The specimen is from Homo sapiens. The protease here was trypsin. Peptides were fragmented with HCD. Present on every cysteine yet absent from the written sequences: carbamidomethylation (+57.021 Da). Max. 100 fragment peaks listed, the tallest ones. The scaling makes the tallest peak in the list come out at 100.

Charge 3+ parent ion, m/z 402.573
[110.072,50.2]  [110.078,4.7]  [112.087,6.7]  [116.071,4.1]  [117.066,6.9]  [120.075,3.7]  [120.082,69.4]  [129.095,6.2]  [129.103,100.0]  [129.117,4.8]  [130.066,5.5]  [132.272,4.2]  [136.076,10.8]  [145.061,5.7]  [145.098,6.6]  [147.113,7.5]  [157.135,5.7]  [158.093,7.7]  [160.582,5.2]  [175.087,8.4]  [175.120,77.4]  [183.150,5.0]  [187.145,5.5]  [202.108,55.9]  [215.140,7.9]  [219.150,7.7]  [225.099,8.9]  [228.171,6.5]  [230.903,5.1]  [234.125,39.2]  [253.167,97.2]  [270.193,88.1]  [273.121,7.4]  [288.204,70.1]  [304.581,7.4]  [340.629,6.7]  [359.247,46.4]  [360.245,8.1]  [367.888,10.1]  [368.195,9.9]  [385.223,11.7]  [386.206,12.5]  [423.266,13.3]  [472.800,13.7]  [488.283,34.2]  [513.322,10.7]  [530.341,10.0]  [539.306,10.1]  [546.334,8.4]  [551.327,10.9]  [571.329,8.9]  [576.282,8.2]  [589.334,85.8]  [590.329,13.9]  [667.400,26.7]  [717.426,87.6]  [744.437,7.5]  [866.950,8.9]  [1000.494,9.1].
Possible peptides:
* NFVKKTEALR: confident, 99%
Modified residues: none | Matched intensity: 52% | Protein: Aspartate--tRNA ligase, mitochondrial (DARS2, Q6PI48) | Residues: 161-170 | Organism: Homo sapiens | Observed mass: 1204.697 Da | Residues whose order the peaks leave open: none
Matched peaks:
y1: 175.120
y2: 288.204
y3: 359.247
y4: 488.283
y5: 589.334
y6: 717.426
y7²⁺: 423.266
y8²⁺: 472.800
y9²⁺: 546.334
y1-NH3: 158.093
y2-H2O: 270.193
y5-H2O: 571.329
a2: 234.125
internal VK: 228.171
imm R-NH3: 112.087
imm F: 120.082